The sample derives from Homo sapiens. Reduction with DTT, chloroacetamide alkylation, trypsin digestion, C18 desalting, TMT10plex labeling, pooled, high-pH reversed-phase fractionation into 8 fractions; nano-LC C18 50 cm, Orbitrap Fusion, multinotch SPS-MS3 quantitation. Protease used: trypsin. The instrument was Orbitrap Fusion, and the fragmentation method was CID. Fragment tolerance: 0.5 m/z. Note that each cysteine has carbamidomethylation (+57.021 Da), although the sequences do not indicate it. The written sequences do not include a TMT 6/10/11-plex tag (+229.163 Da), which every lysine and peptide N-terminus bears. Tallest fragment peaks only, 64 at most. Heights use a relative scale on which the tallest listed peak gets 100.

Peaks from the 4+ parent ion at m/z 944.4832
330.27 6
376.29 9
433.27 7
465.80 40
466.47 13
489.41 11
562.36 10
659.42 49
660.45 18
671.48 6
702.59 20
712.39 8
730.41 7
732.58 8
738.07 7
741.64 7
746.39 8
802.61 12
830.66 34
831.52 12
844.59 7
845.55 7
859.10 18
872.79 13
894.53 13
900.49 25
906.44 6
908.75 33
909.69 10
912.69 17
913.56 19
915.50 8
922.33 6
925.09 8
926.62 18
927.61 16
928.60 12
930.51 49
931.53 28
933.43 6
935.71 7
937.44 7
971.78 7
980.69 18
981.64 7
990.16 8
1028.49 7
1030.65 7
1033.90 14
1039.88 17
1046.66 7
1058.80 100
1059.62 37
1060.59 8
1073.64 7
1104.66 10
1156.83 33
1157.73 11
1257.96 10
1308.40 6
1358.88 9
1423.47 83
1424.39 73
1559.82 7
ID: TVTDVSTIDGNAAELVSGRPVSDTTEPSSPEGK [near certain, 99%]
Matched intensity: 59% | Cleavages seen: 17 of 32 | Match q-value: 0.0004 | Precursor neutral mass: 3773.904 Da | Residues whose order the peaks leave open: T1-T7, D9-A12, A13-E14, G18-R19, P20-V21, S22-D23, P27-S28
Fragment matches: y4²⁺ (330.27), y1 (376.29), y2 (433.27), y7²⁺ (465.80), y3 (562.36), y4 (659.42), y4 M+1 (660.45), b12²⁺ (702.59), y12²⁺ (732.58), y5 (746.39), b14²⁺ (802.61), y14²⁺ (830.66), b15²⁺ (859.10), b16²⁺ (908.75), y7-NH3 (913.56), b7-H2O (915.50), y7 (930.51), y7 M+1 (931.53), b7 (933.43), y16²⁺ (937.44), y17²⁺ or b18²⁺ (980.69), b8-H2O (1028.49), b8 (1046.66), b19²⁺ (1058.80), b21²⁺ (1156.83), b23²⁺ (1257.96), b25²⁺ (1358.88), b26²⁺ (1423.47)